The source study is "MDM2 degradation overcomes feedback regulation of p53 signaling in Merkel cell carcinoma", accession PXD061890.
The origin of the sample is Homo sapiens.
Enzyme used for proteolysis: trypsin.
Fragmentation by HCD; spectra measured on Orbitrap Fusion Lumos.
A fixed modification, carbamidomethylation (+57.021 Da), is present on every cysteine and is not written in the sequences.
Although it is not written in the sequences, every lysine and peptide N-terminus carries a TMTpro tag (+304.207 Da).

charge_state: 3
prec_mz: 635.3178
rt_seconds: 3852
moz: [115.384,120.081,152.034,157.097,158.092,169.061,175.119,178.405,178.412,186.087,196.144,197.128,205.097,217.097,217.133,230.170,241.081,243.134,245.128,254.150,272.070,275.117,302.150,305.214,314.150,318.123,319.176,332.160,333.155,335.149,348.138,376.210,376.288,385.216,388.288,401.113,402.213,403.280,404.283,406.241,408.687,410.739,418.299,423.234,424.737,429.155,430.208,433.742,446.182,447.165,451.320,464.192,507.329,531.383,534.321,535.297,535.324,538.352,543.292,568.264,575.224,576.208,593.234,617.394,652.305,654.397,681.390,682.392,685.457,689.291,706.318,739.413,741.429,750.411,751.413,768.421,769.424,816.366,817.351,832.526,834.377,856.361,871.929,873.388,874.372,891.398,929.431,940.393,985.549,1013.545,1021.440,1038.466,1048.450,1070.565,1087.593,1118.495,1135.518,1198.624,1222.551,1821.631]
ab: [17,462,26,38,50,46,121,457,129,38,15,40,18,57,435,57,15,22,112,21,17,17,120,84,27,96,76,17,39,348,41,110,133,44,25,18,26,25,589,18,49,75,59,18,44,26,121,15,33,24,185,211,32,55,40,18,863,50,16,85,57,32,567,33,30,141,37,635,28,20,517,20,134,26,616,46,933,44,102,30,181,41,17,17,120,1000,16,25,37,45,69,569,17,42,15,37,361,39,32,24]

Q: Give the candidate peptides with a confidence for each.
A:
1. VMFSPFGQIEECR (confidence 0.99)

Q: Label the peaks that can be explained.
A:
ion	m/z
y(1)	175.119
y(2)	335.149
y(3)	464.192
y(4)	593.234
y(5)	706.318
y(6)	834.377
y(7)	891.398
y(8)	1038.466
y(9)	1135.518
y(9)^2	568.264
y(10)	1222.551
b(1)	404.283
b(2)	535.324
b(3)	682.392
b(4)	769.424
b(6)	1013.545
b(7)	1070.565
b(8)	1198.624
y(1)-17	158.092
y(2)-17	318.123
y(3)-18	446.182
y(3)-17	447.165
y(4)-18	575.224
y(4)-17	576.208
y(5)-17	689.291
y(6)-18	816.366
y(6)-17	817.351
y(6)-18^2	408.687
y(7)-18	873.388
y(7)-17	874.372
y(8)-17	1021.440
y(9)-17	1118.495
b(4)-18	751.413
a(1)	376.288
a(2)	507.329
a(3)	654.397
a(4)	741.429
a(6)	985.549
internal GQ	186.087
internal FG	205.097
internal PF-28	217.133
internal IE	243.134
internal PF	245.128
internal PFG	302.150
internal FSP-18	314.150
internal FSP	332.160
internal FGQ	333.155
internal PFGQ	430.208
internal PFGQI	543.292
F immonium	120.081
cleaved tag	305.214

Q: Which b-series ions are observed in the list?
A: b1, b2, b3, b4, b6, b7 and b8.

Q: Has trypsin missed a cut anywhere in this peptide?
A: Zero missed sites.